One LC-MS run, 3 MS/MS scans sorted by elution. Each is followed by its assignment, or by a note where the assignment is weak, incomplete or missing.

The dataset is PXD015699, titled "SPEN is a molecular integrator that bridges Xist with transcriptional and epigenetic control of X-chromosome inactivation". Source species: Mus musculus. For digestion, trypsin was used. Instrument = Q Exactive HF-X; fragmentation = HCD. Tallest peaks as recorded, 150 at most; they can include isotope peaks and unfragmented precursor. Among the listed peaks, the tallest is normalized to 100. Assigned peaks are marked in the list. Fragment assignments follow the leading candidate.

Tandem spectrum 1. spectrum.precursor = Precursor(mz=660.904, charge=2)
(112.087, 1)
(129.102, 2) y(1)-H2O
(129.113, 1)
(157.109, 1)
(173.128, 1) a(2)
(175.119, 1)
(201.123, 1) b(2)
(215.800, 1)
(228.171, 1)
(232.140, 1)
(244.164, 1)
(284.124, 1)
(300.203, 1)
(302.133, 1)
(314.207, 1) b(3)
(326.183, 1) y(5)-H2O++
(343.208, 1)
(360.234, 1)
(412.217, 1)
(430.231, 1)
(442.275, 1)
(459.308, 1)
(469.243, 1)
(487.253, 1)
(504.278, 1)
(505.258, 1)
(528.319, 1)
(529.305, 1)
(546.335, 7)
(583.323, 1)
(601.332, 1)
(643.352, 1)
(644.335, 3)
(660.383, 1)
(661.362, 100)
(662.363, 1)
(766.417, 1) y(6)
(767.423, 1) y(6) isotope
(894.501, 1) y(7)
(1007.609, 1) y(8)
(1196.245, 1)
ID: SLLLKPHQKEK
Conf.: very likely
Backbone bonds with an ion: 4 of 10 | Observed mass: 1319.793 Da | Residues whose order the peaks leave open: S1-L2, P6-K11

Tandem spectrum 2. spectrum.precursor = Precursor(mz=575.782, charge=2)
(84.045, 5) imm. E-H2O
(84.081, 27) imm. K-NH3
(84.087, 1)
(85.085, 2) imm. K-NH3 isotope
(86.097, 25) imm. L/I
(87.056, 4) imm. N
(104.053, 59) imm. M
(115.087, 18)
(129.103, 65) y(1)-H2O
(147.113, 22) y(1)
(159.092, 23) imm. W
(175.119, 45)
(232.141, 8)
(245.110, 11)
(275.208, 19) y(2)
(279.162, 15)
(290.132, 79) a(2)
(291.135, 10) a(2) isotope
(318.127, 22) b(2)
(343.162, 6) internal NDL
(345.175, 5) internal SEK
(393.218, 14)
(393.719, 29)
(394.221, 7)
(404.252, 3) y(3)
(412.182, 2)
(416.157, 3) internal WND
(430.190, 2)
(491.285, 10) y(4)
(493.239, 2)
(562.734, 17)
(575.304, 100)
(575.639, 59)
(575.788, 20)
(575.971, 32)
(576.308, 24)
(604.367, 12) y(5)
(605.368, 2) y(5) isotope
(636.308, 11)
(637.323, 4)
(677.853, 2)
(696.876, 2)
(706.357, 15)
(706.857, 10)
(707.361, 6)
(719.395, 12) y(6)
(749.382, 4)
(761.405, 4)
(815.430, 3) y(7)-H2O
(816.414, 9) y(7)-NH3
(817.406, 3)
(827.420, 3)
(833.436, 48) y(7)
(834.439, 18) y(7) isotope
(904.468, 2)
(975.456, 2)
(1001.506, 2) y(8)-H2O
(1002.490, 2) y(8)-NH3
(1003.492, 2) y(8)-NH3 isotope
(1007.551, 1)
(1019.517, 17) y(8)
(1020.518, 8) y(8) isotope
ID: MWNDLSEKK
Conf.: near certain
Backbone bonds with an ion: 8 of 8 | Observed mass: 1149.549 Da | Residues whose order the peaks leave open: none

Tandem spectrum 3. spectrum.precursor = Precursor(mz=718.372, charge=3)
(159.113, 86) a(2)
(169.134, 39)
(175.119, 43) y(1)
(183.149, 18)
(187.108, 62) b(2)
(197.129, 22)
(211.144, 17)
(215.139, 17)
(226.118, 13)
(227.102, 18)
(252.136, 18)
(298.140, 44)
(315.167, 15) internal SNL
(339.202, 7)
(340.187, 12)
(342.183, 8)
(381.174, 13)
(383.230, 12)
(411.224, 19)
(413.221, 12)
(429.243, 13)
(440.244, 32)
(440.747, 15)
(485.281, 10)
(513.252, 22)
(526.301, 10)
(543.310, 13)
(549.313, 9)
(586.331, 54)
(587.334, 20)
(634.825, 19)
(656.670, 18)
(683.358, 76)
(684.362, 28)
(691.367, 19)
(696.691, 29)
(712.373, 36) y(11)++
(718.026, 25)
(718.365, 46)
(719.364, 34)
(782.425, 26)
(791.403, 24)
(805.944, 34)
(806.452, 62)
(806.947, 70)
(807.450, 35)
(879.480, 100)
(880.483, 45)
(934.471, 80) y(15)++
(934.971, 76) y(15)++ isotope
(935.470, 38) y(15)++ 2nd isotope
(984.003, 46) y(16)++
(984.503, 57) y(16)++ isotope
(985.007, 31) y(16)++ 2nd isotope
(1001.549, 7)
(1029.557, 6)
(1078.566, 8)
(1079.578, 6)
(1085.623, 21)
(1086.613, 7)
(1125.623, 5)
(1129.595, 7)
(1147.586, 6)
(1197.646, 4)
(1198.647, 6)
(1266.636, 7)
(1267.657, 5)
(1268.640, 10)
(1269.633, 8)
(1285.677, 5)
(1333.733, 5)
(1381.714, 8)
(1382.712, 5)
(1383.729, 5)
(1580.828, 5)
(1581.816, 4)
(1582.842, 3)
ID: SVVSEIDKNIEYMSNLRR
Conf.: toss-up
Observed mass: 2152.094 Da
Looks chimeric with: IPEAPPGEPLQHPPFAIQAPVGISNHR, charge 4, m/z 718.13; its peaks: b(2) (211.144), b(3) (340.187), b(4) (411.224), y(4) (513.252), y(6) (683.358), y(7) (782.425), y(8) (879.480), b(11) (1129.595)